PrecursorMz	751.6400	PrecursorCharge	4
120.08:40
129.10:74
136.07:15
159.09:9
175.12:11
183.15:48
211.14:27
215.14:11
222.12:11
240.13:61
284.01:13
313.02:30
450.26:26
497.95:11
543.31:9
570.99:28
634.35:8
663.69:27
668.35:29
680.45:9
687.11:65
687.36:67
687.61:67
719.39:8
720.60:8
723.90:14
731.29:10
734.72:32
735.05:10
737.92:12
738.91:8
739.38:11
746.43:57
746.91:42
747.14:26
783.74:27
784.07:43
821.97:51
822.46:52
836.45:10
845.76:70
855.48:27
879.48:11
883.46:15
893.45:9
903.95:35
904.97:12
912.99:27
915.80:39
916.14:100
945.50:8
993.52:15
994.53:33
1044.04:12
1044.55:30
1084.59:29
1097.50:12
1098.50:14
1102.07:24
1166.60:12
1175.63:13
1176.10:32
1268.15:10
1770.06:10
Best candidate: EKPLWFDVYDAFPPLREPVFQRPR at M+1
Reliability: fairly confident, 90%
Mods: none; Formula: C144H208N36O35; Calculated mass: 3001.5603 Da; Neutral mass: 3002.531 Da (M+1 peak)
Identified fragments:
m/z 120.08: imm. F
m/z 136.07: imm. Y
m/z 159.09: imm. W
m/z 175.12: y1
m/z 240.13: b2-H2O
m/z 450.26: y7++
m/z 497.95: y12+++
m/z 687.11: y22++++
m/z 734.72: y18+++
m/z 737.92: y12-NH3++
m/z 746.43: y12++
m/z 747.14: prec-NH3++++
m/z 783.74: y19+++
m/z 784.07: y19+++ isotope
m/z 845.76: y20+++
m/z 855.48: y14++
m/z 883.46: y21+++
m/z 912.99: y15++
m/z 915.80: y22+++
m/z 994.53: y16++
m/z 1166.60: y19-NH3++
m/z 1268.15: y20++

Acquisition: Biological source: Homo sapiens. Digested with trypsin. Spectra were acquired by HCD fragmentation.